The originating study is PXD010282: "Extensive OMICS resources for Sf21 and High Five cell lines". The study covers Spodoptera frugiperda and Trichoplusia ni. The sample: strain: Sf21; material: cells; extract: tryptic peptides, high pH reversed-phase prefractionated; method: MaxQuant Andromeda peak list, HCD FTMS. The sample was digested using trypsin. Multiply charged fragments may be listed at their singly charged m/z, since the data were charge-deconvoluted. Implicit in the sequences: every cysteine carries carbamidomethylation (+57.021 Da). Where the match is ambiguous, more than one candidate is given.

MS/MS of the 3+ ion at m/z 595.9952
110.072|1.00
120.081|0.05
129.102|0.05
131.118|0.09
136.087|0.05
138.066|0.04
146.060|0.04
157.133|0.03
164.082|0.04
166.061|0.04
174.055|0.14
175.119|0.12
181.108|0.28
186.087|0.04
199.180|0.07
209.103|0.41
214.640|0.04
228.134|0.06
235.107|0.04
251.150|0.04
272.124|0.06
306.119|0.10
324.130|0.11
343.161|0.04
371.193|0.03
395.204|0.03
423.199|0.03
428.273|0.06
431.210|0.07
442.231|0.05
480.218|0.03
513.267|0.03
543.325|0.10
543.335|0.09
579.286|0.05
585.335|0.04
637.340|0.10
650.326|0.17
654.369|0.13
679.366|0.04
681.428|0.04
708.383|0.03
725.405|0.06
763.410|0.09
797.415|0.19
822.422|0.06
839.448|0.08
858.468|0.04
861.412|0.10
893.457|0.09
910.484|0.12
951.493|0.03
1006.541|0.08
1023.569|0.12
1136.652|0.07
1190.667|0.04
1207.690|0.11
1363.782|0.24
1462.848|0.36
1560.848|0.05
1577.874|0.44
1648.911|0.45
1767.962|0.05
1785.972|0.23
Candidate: HADVGVAILANAPERPR
Certainty: confident, 99%
Next best: -
Modified residues: none
Formula: C77H128N26O23
Error: -0.4 ppm
Backbone bonds with an ion: 14 of 16
Ion assignments: {"y1": 175.12, "y3": 428.27, "y3^2": 214.64, "y5": 654.37, "y6": 725.41, "y7": 839.45, "y8": 910.48, "y9": 1023.57, "y10": 1136.65, "y11": 1207.69, "y13": 1363.78, "y14": 1462.85, "y15": 1577.87, "y16": 1648.91, "b2": 209.10, "b3": 324.13, "b4": 423.20, "b5": 480.22, "b6": 579.29, "b7": 650.33, "b8": 763.41, "y5-NH3": 637.34, "y6-NH3": 708.38, "y7-NH3": 822.42, "y8-NH3": 893.46, "y9-NH3": 1006.54, "y11-NH3": 1190.67, "y15-NH3": 1560.85, "b3-H2O": 306.12, "a2": 181.11, "a4": 395.20, "parent": 1785.97, "internal-AN": 186.09, "internal-GVA": 228.13, "internal-DVG": 272.12, "internal-ADVG": 343.16, "internal-DVGV": 371.19, "immonium H": 110.07}